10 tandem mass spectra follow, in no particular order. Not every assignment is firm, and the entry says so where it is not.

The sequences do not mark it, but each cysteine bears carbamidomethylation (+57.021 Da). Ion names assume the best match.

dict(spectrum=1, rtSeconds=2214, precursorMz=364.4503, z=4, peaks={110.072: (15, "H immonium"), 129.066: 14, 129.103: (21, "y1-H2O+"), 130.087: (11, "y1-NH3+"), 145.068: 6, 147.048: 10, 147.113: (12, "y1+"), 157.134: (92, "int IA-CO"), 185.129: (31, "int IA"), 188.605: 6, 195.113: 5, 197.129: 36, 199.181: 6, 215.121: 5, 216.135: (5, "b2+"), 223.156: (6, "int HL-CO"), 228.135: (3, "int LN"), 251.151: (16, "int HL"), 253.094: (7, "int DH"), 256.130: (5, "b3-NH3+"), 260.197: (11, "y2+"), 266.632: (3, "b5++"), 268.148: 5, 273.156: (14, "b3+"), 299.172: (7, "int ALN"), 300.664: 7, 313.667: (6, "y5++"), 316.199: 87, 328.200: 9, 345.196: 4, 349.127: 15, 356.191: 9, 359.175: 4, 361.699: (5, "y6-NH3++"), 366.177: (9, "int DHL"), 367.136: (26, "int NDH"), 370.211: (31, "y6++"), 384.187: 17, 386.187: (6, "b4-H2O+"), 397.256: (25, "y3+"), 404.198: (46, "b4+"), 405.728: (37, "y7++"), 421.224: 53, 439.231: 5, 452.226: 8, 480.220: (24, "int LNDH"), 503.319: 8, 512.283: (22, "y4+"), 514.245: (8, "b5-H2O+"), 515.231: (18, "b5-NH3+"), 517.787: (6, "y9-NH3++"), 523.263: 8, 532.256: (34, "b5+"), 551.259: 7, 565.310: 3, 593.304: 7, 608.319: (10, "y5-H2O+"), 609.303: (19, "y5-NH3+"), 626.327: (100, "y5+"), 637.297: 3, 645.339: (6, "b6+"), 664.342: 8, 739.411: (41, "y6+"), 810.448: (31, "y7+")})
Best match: KSGMQIALNDHLK
Chance of being right: 99%
Precursor neutral mass: 1453.772 Da
Order taken from the database: K1-S2

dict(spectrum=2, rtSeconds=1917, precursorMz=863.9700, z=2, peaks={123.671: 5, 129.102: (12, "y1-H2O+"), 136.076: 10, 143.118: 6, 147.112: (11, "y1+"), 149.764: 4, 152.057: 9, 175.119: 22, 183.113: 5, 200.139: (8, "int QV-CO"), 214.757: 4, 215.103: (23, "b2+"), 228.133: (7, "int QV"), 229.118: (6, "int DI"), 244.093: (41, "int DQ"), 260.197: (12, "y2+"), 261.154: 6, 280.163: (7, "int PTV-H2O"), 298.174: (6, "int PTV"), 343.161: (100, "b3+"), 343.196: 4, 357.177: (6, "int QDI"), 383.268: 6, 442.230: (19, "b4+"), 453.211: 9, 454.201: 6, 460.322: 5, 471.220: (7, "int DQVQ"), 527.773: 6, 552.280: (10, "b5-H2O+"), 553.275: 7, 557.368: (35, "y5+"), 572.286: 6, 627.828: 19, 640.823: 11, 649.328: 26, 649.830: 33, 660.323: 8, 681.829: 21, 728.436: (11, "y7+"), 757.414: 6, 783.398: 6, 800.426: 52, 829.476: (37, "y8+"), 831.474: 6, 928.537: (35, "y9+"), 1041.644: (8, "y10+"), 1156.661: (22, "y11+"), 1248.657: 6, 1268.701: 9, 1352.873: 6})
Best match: VDQVQDIVTGNPTVIK with an M+1 precursor
Chance of being right: 85%
Lower-ranked matches: another sequence or form, probability 15%
Precursor neutral mass: 1725.925 Da (M+1 peak)
Order taken from the database: V1-D2, G10-N11, P12-V14

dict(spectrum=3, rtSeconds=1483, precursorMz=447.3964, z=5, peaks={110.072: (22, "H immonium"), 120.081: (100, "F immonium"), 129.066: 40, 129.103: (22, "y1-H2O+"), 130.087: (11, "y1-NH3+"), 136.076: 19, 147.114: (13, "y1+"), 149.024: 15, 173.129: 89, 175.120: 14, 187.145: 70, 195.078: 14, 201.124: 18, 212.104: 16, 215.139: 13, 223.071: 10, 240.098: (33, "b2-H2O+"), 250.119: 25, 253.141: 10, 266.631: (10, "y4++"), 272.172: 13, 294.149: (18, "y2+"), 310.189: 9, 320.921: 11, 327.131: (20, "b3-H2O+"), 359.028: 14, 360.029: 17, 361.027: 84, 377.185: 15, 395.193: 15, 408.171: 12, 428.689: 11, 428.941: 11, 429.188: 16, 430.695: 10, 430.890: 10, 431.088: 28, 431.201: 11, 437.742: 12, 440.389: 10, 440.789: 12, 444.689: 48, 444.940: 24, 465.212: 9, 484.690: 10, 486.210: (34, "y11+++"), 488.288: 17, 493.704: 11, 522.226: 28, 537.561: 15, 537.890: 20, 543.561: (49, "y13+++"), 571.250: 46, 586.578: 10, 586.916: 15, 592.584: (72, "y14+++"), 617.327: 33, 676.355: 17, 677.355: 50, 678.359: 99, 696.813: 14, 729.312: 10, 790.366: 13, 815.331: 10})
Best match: EQSIFGDHRDEEEETHM(+15.99)K
Chance of being right: 90%
Precursor neutral mass: 2231.946 Da
Order taken from the database: E1-I4, G6-D7, H8-E14, T15-H16

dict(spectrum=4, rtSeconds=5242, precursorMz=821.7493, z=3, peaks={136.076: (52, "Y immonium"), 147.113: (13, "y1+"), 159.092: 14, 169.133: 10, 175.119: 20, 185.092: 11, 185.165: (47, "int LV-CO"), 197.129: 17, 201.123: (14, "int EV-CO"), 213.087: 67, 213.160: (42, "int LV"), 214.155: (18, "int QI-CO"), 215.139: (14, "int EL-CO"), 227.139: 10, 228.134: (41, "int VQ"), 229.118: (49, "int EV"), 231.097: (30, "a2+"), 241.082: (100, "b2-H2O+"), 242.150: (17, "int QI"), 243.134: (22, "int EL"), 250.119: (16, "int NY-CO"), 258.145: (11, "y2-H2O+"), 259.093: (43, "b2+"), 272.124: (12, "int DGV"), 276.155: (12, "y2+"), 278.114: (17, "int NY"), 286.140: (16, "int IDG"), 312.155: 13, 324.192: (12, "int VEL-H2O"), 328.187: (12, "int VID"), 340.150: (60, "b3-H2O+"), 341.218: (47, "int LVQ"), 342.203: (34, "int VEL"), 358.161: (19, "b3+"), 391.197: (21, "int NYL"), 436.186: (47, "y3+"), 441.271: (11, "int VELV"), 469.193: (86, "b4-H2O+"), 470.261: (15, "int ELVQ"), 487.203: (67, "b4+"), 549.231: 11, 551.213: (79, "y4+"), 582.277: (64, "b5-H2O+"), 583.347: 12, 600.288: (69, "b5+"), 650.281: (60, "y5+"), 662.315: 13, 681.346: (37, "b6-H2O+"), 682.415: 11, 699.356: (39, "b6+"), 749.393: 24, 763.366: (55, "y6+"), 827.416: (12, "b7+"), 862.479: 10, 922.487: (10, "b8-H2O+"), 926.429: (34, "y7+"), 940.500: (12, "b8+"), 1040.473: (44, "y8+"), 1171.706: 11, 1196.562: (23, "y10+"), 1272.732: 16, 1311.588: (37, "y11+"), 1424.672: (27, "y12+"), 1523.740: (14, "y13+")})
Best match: (+42.01)-SEVELVQIVIDGVNYLVDCEK
Chance of being right: 99%
Precursor neutral mass: 2462.226 Da
Order taken from the database: S1-E2, G12-V13

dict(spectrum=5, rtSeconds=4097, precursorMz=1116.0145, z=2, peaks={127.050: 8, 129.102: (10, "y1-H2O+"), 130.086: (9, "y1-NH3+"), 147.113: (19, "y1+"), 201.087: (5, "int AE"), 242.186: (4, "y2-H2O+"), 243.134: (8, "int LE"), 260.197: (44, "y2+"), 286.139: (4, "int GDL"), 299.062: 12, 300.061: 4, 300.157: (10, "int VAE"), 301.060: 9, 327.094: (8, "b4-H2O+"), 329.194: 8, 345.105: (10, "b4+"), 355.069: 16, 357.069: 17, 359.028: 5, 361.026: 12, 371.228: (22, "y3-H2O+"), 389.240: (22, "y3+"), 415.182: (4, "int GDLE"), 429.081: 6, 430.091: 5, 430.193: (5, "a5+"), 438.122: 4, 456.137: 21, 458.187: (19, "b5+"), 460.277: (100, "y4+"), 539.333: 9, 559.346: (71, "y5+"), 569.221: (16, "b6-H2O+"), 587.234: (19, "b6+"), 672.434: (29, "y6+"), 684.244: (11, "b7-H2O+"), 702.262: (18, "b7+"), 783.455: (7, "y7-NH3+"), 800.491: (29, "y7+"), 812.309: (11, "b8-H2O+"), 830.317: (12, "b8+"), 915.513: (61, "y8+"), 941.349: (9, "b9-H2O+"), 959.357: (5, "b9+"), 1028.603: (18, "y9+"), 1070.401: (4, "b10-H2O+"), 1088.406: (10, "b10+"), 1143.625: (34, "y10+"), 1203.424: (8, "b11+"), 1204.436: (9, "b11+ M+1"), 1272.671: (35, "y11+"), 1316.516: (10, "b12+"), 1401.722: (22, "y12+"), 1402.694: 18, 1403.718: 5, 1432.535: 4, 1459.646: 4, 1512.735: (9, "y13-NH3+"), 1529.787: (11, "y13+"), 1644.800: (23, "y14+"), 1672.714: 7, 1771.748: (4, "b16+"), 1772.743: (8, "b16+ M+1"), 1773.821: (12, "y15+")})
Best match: GDGDLEDQEEDIDQIVAEIK
Chance of being right: 99%
Precursor neutral mass: 2230.014 Da
Order taken from the database: G1-D4

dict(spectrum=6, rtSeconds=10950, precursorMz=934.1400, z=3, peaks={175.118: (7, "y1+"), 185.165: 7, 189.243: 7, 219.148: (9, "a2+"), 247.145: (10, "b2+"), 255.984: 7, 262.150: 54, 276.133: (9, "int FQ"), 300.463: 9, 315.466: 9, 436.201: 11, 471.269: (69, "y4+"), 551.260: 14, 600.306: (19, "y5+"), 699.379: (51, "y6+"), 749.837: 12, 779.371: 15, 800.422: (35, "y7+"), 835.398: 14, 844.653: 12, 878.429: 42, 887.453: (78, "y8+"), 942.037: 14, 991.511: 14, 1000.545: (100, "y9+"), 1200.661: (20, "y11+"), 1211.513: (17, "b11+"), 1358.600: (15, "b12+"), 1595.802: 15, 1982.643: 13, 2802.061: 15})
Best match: VFQSSANYAENFIQSIISTVEPAQR with an M+1 precursor
Chance of being right: 90%
Precursor neutral mass: 2799.398 Da (M+1 peak)
Order taken from the database: V1-F2, Q3-N11, I13-Q14, S15-I16, P22-Q24

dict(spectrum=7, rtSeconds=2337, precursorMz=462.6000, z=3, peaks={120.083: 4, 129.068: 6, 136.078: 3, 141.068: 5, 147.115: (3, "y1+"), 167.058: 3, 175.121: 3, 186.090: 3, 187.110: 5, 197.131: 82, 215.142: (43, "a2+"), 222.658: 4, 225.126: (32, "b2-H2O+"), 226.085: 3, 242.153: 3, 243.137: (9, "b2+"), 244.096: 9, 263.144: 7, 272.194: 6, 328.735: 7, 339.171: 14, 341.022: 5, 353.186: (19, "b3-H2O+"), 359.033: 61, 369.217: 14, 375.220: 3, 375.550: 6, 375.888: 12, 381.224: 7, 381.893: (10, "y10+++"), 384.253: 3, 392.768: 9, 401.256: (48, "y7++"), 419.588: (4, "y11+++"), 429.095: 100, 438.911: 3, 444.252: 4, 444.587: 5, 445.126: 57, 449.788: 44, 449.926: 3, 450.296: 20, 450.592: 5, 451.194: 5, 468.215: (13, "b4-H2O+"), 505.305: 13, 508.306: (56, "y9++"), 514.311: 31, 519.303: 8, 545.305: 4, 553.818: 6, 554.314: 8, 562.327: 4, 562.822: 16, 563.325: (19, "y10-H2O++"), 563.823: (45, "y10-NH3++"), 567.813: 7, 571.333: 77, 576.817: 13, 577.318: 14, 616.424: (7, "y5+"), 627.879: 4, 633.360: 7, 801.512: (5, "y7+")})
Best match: ELQDVGQSLRIK
Chance of being right: 90%
Precursor neutral mass: 1384.778 Da
Order taken from the database: D4-V5, G6-Q7, S8-I11

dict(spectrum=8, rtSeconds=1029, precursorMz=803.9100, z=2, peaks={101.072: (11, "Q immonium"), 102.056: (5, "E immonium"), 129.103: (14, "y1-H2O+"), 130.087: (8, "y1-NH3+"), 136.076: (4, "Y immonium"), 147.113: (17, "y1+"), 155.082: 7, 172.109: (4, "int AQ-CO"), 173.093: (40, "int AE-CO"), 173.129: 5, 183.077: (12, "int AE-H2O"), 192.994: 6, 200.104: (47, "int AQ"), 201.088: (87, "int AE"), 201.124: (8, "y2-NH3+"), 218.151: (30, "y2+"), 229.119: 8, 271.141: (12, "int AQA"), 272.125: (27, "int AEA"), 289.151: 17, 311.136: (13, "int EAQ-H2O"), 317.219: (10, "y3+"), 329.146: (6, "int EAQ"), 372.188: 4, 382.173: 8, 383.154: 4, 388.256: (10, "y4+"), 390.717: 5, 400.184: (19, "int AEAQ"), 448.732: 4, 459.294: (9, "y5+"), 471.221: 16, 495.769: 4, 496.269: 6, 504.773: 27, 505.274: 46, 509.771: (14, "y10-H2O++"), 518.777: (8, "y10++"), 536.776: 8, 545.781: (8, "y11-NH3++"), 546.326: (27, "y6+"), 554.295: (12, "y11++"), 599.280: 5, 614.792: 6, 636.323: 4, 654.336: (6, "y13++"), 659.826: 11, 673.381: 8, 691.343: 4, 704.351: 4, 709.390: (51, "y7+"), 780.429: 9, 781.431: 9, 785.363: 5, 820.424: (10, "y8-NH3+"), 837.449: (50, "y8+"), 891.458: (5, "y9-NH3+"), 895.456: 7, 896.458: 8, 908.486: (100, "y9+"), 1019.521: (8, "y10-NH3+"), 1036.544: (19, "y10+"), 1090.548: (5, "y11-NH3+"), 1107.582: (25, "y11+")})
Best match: (+42.01)-EKAEAQAQYSAAVAK
Chance of being right: 70%
Lower-ranked matches: EK(+42.01)AEAQAQYSAAVAK, probability 25%
Precursor neutral mass: 1605.805 Da

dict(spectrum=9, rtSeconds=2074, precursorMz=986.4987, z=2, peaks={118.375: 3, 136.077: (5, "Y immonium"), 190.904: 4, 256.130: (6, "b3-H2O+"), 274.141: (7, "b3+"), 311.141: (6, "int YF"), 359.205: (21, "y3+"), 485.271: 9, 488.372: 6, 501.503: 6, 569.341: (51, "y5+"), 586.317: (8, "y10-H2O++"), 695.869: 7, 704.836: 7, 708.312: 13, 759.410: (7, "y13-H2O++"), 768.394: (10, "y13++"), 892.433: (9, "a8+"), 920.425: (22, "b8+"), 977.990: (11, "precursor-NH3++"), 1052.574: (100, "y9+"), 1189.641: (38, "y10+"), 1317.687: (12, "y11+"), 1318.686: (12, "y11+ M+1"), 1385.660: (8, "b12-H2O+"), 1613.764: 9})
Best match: SSVYFAQHPEKEPLPSR
Chance of being right: 90%
Precursor neutral mass: 1970.983 Da
Order taken from the database: S1-V3, F5-A6, P9-E12, P13-L14, P15-R17

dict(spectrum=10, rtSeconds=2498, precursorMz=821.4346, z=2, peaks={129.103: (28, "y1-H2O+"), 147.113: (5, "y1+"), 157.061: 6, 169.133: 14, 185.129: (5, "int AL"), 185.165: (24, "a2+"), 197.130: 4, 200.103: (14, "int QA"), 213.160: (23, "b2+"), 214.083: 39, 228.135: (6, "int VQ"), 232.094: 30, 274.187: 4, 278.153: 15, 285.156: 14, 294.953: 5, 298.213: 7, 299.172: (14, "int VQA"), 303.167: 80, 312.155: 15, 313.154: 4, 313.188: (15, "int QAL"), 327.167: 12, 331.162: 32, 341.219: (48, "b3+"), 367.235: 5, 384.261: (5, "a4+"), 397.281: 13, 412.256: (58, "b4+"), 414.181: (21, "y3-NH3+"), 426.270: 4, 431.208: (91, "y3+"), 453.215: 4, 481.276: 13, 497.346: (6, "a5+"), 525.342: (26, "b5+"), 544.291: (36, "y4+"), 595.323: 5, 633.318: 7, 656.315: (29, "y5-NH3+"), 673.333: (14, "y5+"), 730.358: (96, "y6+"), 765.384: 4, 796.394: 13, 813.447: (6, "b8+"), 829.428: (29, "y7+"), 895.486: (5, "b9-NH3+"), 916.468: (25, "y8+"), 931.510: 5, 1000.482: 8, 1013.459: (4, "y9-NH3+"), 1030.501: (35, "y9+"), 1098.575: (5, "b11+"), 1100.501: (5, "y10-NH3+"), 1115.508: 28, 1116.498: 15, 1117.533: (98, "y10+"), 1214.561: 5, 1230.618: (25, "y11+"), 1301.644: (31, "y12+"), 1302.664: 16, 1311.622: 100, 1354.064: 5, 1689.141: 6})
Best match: IVQALSNSVGEIHM(+15.99)K
Chance of being right: 98%
Precursor neutral mass: 1640.855 Da
Order taken from the database: I1-V2, H13-M14

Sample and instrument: The sample under study is from Homo sapiens. Enzyme: trypsin. Precursors were fragmented using HCD.